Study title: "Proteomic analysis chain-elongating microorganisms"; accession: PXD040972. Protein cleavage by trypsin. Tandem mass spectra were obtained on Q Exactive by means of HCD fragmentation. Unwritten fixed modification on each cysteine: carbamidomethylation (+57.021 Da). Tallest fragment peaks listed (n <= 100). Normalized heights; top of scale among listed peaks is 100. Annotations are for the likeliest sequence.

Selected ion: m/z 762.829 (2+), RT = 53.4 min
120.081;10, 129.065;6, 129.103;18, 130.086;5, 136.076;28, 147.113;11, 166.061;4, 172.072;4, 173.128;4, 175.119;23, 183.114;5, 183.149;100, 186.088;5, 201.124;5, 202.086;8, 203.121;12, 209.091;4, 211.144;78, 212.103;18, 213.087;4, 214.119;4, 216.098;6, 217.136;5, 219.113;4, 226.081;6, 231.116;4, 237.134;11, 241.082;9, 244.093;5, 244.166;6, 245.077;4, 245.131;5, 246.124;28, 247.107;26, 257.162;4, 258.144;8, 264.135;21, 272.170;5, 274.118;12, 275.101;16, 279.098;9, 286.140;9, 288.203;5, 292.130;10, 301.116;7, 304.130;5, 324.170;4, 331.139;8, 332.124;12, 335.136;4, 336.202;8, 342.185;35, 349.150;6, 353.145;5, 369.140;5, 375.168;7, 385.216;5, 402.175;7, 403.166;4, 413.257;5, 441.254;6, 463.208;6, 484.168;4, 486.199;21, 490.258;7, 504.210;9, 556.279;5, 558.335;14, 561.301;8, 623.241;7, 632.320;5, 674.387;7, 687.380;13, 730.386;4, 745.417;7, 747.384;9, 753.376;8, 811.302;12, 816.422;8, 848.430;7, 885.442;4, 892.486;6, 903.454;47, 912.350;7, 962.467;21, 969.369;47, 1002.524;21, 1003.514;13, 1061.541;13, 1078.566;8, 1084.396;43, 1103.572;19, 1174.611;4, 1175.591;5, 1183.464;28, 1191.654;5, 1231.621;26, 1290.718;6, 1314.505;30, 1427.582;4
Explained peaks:
ion	m/z
y1	175.119
a2	183.149
b2	211.144
int. GTG	216.098
b3	342.185
int. MVDG	403.166
a4	413.257
b4	441.254
y4	463.208
b5	556.279
y5	623.241
y7	811.302
y8	912.350
y9	969.369
y10	1084.396
y11	1183.464
y12	1314.505
y13	1427.582
Peptide: PIMVDGTGMCGACR 0.99
Modified residues: only the fixed ones
Formula: C59H101N19O20S4
Calculated mass: 1523.6353 Da
Explained intensity: 36%
Bond coverage: 10 of 13
Termini: one end was not made by the enzyme
Residues whose order the peaks leave open: G8-M9, G11-C13